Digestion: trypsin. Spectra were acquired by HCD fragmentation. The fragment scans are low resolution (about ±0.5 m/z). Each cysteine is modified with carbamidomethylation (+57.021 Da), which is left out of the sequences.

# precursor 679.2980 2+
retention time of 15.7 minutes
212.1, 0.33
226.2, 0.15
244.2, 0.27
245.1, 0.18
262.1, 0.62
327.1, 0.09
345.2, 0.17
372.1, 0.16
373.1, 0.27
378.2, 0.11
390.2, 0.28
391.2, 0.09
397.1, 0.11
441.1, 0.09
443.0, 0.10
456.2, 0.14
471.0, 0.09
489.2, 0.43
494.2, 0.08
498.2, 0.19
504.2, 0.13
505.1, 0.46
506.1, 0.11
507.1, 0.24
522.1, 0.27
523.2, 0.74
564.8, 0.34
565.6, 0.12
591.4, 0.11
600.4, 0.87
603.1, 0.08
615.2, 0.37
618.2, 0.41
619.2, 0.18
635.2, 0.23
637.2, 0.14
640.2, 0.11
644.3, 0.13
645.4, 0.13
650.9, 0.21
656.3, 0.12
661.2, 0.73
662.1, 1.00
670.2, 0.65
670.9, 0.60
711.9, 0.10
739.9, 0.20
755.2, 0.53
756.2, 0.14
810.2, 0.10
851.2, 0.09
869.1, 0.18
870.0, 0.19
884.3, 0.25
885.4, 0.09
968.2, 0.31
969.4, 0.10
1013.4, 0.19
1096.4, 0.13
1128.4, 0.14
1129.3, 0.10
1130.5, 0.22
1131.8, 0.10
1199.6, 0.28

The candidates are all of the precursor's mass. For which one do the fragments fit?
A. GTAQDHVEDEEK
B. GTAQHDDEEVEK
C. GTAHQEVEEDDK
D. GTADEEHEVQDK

D, namely GTADEEHEVQDK. Matched b and y ions by option: 7 for A, 6 for B, 9 for C and 21 for D.

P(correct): 99%
Fragment assignments:
212.1  b(3)-H2O
262.1  y(2)
327.1  b(4)-H2O
345.2  b(4)
372.1  y(3)-H2O
373.1  y(3)-NH3
378.2  y(6) 2+
390.2  y(3)
391.2  y(3) M+1
456.2  b(5)-H2O
489.2  y(4)
507.1  y(8) 2+
564.8  y(9) 2+
600.4  y(10) 2+
603.1  b(6)
618.2  y(5)
619.2  y(5) M+1
650.9  y(11) 2+
670.2  precursor-H2O 2+
755.2  y(6)
756.2  y(6) M+1
851.2  b(8)-H2O
869.1  b(8)
884.3  y(7)
885.4  y(7) M+1
968.2  b(9)
1013.4  y(8)
1096.4  b(10)
1128.4  y(9)
1129.3  y(9) M+1
1199.6  y(10)